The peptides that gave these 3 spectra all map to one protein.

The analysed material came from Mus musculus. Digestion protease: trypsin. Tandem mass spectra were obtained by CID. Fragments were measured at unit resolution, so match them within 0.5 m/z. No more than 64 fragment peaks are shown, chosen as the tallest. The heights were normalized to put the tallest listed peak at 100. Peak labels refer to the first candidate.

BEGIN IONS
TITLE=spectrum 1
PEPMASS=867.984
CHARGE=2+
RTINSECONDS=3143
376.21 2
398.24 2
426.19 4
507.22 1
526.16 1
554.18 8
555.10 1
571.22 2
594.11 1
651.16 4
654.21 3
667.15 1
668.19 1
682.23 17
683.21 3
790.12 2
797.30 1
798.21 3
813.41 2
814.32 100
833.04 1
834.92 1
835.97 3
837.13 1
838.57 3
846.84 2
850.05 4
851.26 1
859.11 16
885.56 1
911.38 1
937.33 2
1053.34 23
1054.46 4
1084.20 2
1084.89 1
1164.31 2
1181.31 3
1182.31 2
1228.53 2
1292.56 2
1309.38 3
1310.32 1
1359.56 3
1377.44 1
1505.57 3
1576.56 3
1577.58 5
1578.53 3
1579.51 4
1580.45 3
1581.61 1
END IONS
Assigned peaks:
mz,ion
376.21,y1
651.16,y4
798.21,y5
1053.34,y8
1181.31,y9
1309.38,y10
426.19,b2
554.18,b3
682.23,b4
937.33,b7
1084.20,b8
1359.56,b11
1164.31,y9-NH3
1292.56,y10-NH3
654.21,a4
859.11,precursor-H2O++
555.10,b3 isotope
683.21,b4 isotope
1054.46,y8 isotope
1182.31,y9 isotope
1310.32,y10 isotope
Potential peptides:
1. [+229.1629]-PVQQPSAFGSMK[+229.1629]: near certain, 99%

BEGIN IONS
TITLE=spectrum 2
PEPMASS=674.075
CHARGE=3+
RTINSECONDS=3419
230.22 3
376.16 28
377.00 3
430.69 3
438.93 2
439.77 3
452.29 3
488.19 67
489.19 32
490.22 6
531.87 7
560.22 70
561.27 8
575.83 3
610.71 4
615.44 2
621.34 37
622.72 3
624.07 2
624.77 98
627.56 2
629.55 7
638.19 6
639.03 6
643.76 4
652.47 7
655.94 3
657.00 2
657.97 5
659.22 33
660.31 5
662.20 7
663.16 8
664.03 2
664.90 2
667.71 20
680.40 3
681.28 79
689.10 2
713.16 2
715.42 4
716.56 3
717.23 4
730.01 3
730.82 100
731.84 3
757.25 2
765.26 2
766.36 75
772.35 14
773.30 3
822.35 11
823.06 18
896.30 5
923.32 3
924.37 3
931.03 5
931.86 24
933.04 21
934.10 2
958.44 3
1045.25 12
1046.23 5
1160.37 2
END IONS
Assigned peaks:
mz,ion
376.16,y1
489.19,y2
560.22,y3
659.22,y4
772.35,y5
958.44,y7
717.23,y11++
430.69,b3++
488.19,b4++
624.77,b7++
681.28,b8++
730.82,b9++
766.36,b10++
823.06,b11++
377.00,y1 isotope
490.22,y2 isotope
561.27,y3 isotope
660.31,y4 isotope
773.30,y5 isotope
Potential peptides:
1. [+229.1629]-K[+229.1629]LC[+57.0215]DSGELVAIK[+229.1629]: near certain, 99%

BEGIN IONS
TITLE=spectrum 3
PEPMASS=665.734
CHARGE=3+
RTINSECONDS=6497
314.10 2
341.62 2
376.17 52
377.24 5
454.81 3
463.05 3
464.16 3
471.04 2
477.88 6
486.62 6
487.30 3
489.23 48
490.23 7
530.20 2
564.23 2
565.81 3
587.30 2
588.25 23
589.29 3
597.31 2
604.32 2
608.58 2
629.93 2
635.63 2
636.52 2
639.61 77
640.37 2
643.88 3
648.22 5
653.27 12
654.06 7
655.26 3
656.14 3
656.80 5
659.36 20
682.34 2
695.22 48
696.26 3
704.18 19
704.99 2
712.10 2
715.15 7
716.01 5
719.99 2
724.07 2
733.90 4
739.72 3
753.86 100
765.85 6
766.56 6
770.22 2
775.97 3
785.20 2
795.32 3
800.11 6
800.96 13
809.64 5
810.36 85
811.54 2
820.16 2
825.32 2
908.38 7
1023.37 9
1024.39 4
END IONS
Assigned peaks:
mz,ion
376.17,y1
489.23,y2
588.25,y3
659.36,y4
486.62,y7++
682.34,b4
795.32,b5
908.38,b6
1023.37,b7
704.18,b11++
753.86,b12++
810.36,b13++
695.22,b11-H2O++
377.24,y1 isotope
490.23,y2 isotope
589.29,y3 isotope
1024.39,b7 isotope
Potential peptides:
1. [+229.1629]-PQNLLLDPDTAVLK[+229.1629]: near certain, 99%

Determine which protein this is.
Glycogen synthase kinase-3 beta (Gsk3b, Q9WV60).

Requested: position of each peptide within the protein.
PVQQPSAFGSMK (16-27), KLCDSGELVAIK (74-85), PQNLLLDPDTAVLK (184-197).

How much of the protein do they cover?
38 of 420 residues; coverage 9%.